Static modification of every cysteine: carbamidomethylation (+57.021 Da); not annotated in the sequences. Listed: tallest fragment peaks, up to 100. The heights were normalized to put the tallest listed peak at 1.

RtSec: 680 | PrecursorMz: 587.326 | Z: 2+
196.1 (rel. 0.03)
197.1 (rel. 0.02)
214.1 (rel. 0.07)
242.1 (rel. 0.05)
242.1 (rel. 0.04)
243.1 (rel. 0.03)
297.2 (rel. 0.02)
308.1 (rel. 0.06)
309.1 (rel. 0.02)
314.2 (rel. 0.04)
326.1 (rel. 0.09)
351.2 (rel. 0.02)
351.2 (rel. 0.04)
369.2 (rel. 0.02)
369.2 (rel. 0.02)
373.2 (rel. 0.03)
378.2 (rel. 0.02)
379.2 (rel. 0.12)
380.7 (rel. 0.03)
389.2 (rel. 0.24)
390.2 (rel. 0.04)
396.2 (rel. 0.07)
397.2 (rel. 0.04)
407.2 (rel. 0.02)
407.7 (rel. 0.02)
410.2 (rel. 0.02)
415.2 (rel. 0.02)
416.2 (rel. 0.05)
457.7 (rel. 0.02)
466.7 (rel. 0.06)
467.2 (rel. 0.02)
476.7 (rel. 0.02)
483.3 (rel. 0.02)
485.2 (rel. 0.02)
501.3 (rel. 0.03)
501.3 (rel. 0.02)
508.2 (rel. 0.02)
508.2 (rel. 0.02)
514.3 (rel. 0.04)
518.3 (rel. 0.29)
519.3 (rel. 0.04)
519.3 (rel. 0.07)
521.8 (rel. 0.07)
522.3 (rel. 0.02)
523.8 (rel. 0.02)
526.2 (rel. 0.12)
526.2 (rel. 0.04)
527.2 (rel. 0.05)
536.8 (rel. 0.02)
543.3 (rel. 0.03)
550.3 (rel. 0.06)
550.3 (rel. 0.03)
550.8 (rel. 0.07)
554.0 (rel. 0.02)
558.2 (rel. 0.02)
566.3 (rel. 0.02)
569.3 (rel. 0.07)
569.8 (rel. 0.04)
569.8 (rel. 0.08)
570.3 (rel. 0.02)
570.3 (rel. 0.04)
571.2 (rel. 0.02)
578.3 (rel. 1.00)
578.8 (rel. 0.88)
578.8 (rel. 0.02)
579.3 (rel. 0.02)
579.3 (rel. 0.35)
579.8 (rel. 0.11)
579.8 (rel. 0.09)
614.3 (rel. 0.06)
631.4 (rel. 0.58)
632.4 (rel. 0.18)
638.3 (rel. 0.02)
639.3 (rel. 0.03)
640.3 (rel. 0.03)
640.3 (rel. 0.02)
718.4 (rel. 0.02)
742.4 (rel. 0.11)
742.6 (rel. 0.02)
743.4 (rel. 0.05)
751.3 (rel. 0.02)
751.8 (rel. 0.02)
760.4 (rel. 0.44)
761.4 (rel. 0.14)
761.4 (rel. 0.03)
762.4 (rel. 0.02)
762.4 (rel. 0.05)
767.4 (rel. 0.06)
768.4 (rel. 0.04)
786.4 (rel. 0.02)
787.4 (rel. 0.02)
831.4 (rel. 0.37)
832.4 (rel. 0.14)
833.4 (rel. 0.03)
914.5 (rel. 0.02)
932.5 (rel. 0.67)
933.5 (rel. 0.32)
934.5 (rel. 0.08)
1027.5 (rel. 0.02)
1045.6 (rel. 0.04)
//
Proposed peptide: QLTAELEK(gg)K - 98%
PTMs: a diglycine remnant of ubiquitin on K8
Elemental formula: C50H88N14O18
Intensity explained: 58%
Cleavages seen: 7 of 8
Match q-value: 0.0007
Protein match: 40S ribosomal protein S7 (A0A7L5NT10)
Protein positions: 84-92
Neutral mass: 1172.637 Da
Stretches of unproven order: K8-K9
What each peak is: [(214.1, "a2"), (242.1, "b2"), (326.1, "b3-NH3"), (389.2, "y2"), (390.2, "y2 M+1"), (396.2, "b4-H2O"), (501.3, "y3-NH3"), (518.3, "y3"), (519.3, "y3 M+1"), (526.2, "b5-NH3"), (543.3, "b5"), (578.3, "precursor-H2O^2"), (614.3, "y4-NH3"), (631.4, "y4"), (632.4, "y4 M+1"), (638.3, "b6-H2O"), (639.3, "b6-NH3"), (742.4, "y5-H2O"), (760.4, "y5"), (761.4, "y5 M+1"), (767.4, "b7-H2O"), (831.4, "y6"), (832.4, "y6 M+1"), (914.5, "y7-H2O"), (932.5, "y7"), (933.5, "y7 M+1"), (1045.6, "y8")]

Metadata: Biological source: Euglena gracilis. Conditions of this sample: strain: NIES-48; material: cells; treatment: anaerobic (sealed, dark, no shaking, 2 days); medium: nitrogen-free modified Cramer-Myers medium pH 3.5; extract: K-epsilon-GG ubiquitin remnant peptide enrichment; method: timsTOF HT, 60 min gradient, DDA. The digesting enzyme was trypsin. Low-resolution MS/MS; allow 0.5 m/z on fragment masses.